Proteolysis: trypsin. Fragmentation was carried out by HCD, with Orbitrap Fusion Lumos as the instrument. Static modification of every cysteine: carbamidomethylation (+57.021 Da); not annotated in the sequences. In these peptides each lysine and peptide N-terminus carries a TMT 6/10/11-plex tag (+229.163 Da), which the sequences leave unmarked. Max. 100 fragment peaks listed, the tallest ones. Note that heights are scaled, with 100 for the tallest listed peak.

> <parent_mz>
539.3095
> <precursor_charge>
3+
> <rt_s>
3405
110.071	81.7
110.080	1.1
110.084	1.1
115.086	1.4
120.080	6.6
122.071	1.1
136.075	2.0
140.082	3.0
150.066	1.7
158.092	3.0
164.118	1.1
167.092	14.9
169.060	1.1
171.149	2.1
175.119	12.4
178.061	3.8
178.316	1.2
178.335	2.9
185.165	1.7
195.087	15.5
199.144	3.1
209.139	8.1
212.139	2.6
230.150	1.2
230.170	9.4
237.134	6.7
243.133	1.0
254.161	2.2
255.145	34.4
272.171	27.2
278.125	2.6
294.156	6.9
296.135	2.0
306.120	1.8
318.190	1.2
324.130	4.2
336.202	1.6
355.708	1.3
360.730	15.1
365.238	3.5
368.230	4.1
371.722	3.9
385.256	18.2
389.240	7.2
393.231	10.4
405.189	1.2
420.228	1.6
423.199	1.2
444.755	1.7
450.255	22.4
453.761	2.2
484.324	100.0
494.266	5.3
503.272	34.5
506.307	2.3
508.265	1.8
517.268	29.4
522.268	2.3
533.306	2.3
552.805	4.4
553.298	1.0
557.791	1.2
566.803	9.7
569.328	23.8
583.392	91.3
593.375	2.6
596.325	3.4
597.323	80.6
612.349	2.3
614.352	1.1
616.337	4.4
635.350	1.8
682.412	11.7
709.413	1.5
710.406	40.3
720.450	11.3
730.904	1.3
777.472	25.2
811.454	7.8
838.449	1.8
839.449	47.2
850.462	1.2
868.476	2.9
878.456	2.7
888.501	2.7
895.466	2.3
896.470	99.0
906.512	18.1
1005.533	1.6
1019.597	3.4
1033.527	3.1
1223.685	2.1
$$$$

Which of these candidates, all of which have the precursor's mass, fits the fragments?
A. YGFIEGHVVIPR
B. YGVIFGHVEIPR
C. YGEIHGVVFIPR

(A)
Matched ions (b and y): 24 for A, 8 for B and 8 for C.

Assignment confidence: confident, 99%
Fragment annotation:
- immonium H, 110.071
- immonium F, 120.080
- immonium Y, 136.075
- y1-NH3, 158.092
- internal GH-CO, 167.092
- internal VV-CO, 171.149
- y1, 175.119
- internal GH, 195.087
- internal VV, 199.144
- internal HV-CO, 209.139
- intact tag, 230.170
- internal HV, 237.134
- internal IE, 243.133
- y2-H2O, 254.161
- y2-NH3, 255.145
- y2, 272.171
- internal GHV, 294.156
- internal EGH-H2O, 306.120
- internal EGH, 324.130
- internal HVV, 336.202
- y6^2, 360.730
- a1, 365.238
- y3-NH3, 368.230
- y3, 385.256
- y7^2, 389.240
- b1, 393.231
- internal EGHV, 423.199
- y8-H2O^2, 444.755
- b2, 450.255
- y8^2, 453.761
- y4, 484.324
- b7-H2O^2, 508.265
- b7^2, 517.268
- prec-H2O^3, 533.306
- b8-H2O^2, 557.791
- b8^2, 566.803
- a3, 569.328
- y5, 583.392
- b3, 597.323
- y11^2, 612.349
- b9^2, 616.337
- a4, 682.412
- b4, 710.406
- y6, 720.450
- y7, 777.472
- a5, 811.454
- b5, 839.449
- a6, 868.476
- b6-H2O, 878.456
- y8-H2O, 888.501
- b6, 896.470
- y8, 906.512
- a7, 1005.533
- y9, 1019.597
- b7, 1033.527
- y11, 1223.685